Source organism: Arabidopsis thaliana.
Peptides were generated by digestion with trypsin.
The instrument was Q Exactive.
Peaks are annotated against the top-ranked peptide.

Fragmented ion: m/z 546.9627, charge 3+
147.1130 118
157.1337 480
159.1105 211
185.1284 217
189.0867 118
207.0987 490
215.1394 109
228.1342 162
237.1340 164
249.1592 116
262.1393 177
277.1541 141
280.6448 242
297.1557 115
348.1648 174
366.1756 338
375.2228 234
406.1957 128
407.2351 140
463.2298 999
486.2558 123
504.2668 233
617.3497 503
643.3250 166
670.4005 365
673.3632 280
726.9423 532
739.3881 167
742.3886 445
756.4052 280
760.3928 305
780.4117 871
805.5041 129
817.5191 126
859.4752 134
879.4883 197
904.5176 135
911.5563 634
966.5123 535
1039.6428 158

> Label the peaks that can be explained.
y1 = 147.1130 | y2 = 262.1393 | y3 = 375.2228 | y4 = 504.2668 | y5 = 617.3497 | y6 = 780.4117 | y7 = 879.4883 | y8 = 966.5123 | b2 = 237.1340 | b3 = 366.1756 | b4 = 463.2298 | b5(2+) = 280.6448 | b6 = 673.3632 | b7 = 760.3928 | b8 = 859.4752 | y4-H2O = 486.2558 | b3-H2O = 348.1648 | b7-H2O = 742.3886 | internal YL-CO = 249.1592 | internal YL = 277.1541 | internal YLE = 406.1957

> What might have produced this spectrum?
HVEPPLSVYLELDK
Certainty: near certain

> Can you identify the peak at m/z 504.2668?
The identity of the m/z 504.2668 peak is y4: the last 4 residues (ELDK), charge 1+.

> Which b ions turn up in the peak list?
b2, b3, b4, b5, b6, b7 and b8.

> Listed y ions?
y1, y2, y3, y4, y5, y6, y7 and y8.